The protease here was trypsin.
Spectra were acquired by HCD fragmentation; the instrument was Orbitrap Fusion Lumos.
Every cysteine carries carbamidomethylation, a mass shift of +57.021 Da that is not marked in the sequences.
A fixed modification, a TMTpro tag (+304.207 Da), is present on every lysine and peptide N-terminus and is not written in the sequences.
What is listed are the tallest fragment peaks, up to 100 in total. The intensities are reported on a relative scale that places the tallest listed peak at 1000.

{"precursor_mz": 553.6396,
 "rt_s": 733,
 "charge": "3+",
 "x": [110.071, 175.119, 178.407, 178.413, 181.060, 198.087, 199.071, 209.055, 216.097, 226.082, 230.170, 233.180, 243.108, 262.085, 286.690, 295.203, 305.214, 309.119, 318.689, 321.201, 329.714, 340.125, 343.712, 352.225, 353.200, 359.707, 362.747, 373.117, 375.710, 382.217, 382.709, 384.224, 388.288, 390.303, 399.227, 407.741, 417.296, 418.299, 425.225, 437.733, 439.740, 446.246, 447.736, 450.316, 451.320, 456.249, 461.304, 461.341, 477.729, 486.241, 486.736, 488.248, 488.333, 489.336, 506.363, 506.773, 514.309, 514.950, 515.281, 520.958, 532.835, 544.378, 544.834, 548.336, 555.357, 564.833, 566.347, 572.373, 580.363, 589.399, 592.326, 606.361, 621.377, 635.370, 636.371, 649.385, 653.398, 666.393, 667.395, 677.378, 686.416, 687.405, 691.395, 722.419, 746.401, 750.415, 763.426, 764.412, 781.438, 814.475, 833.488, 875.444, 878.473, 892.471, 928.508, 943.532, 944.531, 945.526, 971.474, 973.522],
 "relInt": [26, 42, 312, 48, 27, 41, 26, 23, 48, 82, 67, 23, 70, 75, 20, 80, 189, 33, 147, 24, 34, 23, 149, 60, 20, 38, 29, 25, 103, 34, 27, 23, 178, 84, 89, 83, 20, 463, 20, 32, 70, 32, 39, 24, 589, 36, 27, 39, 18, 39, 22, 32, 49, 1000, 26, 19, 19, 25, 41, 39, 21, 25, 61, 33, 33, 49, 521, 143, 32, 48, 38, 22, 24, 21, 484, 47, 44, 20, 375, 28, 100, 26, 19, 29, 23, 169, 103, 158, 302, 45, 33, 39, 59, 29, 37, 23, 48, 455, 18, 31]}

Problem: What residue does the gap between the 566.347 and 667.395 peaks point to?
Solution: A residue mass of 101.048, that of threonine (T), matches the observed gap of 101.048.

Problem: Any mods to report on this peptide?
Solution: Yes, namely oxidation on M3.

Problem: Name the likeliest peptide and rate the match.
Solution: {"LAM(ox)NQNTDK": "very strong"}

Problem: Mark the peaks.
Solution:
| m/z | ion |
|---|---|
| 198.09 | int NT-H2O |
| 216.10 | int NT |
| 243.11 | int NQ |
| 262.09 | int M(ox)N |
| 305.21 | tag ion |
| 382.22 | y4-H2O++ |
| 382.71 | y4-NH3++ |
| 390.30 | a1+ |
| 418.30 | b1+ |
| 446.25 | y5-H2O++ |
| 451.32 | y1+ |
| 461.34 | a2+ |
| 489.34 | b2+ |
| 548.34 | y2-H2O+ |
| 566.35 | y2+ |
| 572.37 | b3-CH4SO+ |
| 636.37 | b3+ |
| 649.39 | y3-H2O+ |
| 667.40 | y3+ |
| 686.42 | b4-CH4SO+ |
| 722.42 | a4+ |
| 750.42 | b4+ |
| 763.43 | y4-H2O+ |
| 764.41 | y4-NH3+ |
| 781.44 | y4+ |
| 814.48 | b5-CH4SO+ |
| 878.47 | b5+ |
| 892.47 | y5-NH3+ |

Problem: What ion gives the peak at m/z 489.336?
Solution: The ion b2+ gives the peak at m/z 489.336; it corresponds to the first 2 residues (LA), charge 1+.

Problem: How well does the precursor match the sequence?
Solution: The mass error is +0.9 ppm, as the calculated m/z is 553.6391.